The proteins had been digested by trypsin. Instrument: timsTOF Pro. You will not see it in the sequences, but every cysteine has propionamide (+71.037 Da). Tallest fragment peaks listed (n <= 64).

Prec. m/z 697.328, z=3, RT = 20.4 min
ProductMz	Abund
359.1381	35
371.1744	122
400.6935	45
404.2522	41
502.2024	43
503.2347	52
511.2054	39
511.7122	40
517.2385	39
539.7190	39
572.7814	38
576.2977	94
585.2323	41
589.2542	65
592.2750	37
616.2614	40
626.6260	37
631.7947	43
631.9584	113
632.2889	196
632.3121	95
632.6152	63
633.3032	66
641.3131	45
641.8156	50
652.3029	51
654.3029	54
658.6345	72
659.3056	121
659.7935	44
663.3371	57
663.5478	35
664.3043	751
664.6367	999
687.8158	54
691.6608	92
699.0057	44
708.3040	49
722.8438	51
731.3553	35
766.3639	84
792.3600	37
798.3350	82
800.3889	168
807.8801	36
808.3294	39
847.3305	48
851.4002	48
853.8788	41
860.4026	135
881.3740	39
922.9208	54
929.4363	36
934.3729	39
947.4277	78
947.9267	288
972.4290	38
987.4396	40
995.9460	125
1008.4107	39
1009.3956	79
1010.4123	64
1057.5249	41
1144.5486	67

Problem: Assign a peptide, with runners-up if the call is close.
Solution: VPCSTSYHSSGLHSGDGVTK [confident]

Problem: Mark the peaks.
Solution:
y_4 404.2522
y_6 576.2977
y_7 663.3371
y_8 800.3889
y_8(2+) 400.6935
y_11 1057.5249
y_12 1144.5486
y_12(2+) 572.7814
y_13(2+) 641.3131
y_14(2+) 722.8438
y_15(2+) 766.3639
y_17(2+) 860.4026
y_18(2+) 947.4277
y_19(2+) 995.9460
y_19(3+) 664.3043
b_3 371.1744
b_11(2+) 589.2542
b_19(2+) 972.4290
y_13-H2O(2+) 632.3121
y_16-H2O(2+) 807.8801
y_17-H2O(2+) 851.4002
y_19-NH3(2+) 987.4396
prec-NH3(3+) 691.6608
internal PCS 359.1381
y_13(2+) 13C 641.8156
y_19(3+) 13C 664.6367